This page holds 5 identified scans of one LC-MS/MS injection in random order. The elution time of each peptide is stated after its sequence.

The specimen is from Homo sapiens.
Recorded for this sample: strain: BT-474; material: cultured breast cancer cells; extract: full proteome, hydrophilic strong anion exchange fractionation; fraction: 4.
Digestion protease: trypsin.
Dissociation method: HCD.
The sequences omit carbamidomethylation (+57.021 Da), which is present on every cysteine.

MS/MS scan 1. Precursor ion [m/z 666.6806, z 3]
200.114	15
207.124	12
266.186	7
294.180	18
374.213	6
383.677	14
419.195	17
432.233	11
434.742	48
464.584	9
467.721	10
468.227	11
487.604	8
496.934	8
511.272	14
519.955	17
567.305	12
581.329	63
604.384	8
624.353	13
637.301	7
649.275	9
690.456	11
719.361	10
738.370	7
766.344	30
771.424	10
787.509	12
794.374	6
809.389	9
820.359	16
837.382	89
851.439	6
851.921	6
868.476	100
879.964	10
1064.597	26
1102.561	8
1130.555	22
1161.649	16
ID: [Carbamyl]-RPPENEAPPVPFLHAQR, 0.99
Identified fragments: 868.476 is y7, 837.382 is b7, 581.329 is y10(2+), 434.742 is y7(2+), 766.344 is b6, 1064.597 is y9, 1130.555 is b10, 294.180 is int. PPV, 419.195 is b7(2+), 1161.649 is y10, 820.359 is b7-NH3, 200.114 is b1, 383.677 is b6(2+), 511.272 is y4, 624.353 is y5, 468.227 is b8(2+) isotope, 467.721 is b8(2+), 771.424 is y6, 809.389 is a7, 1102.561 is a10, 637.301 is b5, 374.213 is y3, 851.439 is y15(2+)
tR = 48.1 min

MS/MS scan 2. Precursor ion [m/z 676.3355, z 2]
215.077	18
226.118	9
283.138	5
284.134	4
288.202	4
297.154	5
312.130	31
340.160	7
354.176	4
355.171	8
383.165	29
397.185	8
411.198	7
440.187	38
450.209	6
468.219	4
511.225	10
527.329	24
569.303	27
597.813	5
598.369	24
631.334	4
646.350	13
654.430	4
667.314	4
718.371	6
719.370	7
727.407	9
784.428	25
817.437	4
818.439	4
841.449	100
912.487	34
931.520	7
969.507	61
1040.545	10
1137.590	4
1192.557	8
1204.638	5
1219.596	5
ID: [Carbamyl]-GGGPAGAGGEAPAALR, 0.99
Identified fragments: 841.449 is y9, 969.507 is y11, 440.187 is b6, 912.487 is y10, 312.130 is b4, 383.165 is b5, 569.303 is y13(2+), 784.428 is y8, 527.329 is y5, 598.369 is y6, 215.077 is b3, 511.225 is b7, 1040.545 is y12, 727.407 is y7, 226.118 is int. GPA, 355.171 is a5, 411.198 is int. PAGAGG, 297.154 is int. PAGA, 597.813 is y14(2+), 283.138 is int. GGPA, 284.134 is a4, 288.202 is y2, 354.176 is int. PAGAG, 1137.590 is y13
tR = 32.8 min

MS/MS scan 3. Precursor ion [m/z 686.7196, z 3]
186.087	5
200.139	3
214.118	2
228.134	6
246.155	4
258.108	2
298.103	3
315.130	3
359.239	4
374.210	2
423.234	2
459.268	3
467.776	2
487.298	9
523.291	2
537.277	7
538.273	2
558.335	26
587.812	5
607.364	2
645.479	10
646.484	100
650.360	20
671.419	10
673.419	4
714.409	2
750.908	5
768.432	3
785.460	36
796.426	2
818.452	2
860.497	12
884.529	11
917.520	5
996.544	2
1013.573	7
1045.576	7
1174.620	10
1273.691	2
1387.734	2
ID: [Carbamyl]-ALTAHLPLGQEVNLAQLAR, 0.99
Identified fragments: 785.460 is y7, 558.335 is y5, 650.360 is b6, 860.497 is b8, 884.529 is y8, 671.419 is y6, 1174.620 is b11, 487.298 is y4, 1013.573 is y9, 537.277 is b5, 1045.576 is b10, 228.134 is b2, 587.812 is b11(2+), 917.520 is b9, 186.087 is int. GQ, 750.908 is b14(2+), 359.239 is y3, 246.155 is y2, 315.130 is int. GQE, 200.139 is a2, 768.432 is y7-NH3, 374.210 is b7(2+), 258.108 is int. QE, 523.291 is b10(2+), 214.118 is int. VN, 996.544 is y9-NH3, 1273.691 is b12, 423.234 is int. LTAH, 1387.734 is b13
tR = 73.1 min

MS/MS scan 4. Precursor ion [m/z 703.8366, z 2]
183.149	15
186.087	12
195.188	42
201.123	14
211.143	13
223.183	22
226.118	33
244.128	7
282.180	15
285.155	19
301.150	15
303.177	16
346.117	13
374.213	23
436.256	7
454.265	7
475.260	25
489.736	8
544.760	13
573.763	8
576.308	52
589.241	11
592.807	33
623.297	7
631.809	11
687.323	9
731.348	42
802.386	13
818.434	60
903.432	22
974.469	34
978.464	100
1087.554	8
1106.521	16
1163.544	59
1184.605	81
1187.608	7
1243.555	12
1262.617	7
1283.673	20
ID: [Carbamyl]-TVGQCLETTAQR, 0.99
Identified fragments: 978.464 is y8, 818.434 is y7, 1163.544 is y10, 576.308 is y5, 226.118 is b2-H2O, 475.260 is y4, 374.213 is y3, 285.155 is int. VGQ, 303.177 is y2, 1106.521 is y9, 301.150 is b3, 544.760 is y9-H2O(2+), 346.117 is int. GQC, 186.087 is int. GQ, 589.241 is b5, 631.809 is y11(2+), 573.763 is y10-NH3(2+), 489.736 is y8(2+), 244.128 is b2, 623.297 is y11-NH3(2+), 1262.617 is y11
tR = 38.1 min

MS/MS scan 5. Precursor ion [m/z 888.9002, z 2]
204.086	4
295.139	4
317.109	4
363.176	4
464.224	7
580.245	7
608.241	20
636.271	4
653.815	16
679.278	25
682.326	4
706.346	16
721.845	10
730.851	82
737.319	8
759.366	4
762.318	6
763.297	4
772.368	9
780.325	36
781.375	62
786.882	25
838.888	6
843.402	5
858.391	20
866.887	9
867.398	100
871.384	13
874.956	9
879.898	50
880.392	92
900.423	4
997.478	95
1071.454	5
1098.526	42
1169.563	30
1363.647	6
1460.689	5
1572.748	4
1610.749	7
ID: [Carbamyl]-GDTPGHATPGHGGATSSAR, 0.99
Identified fragments: 997.478 is y11, 880.392 is precursor-NH3(2+), 730.851 is y16(2+), 781.375 is y17(2+), 879.898 is precursor-H2O(2+), 1098.526 is y12, 780.325 is b8, 1169.563 is y13, 679.278 is b7, 608.241 is b6, 706.346 is y8, 653.815 is y14(2+), 721.845 is y16-H2O(2+), 772.368 is y17-H2O(2+), 464.224 is int. PGHAT, 580.245 is a6, 1363.647 is y15, 762.318 is b8-H2O, 838.888 is y18(2+), 843.402 is y9, 1460.689 is y16, 1071.454 is b11, 900.423 is y10, 317.109 is b3, 363.176 is int. PGHA, 682.326 is y15(2+)
tR = 19.4 min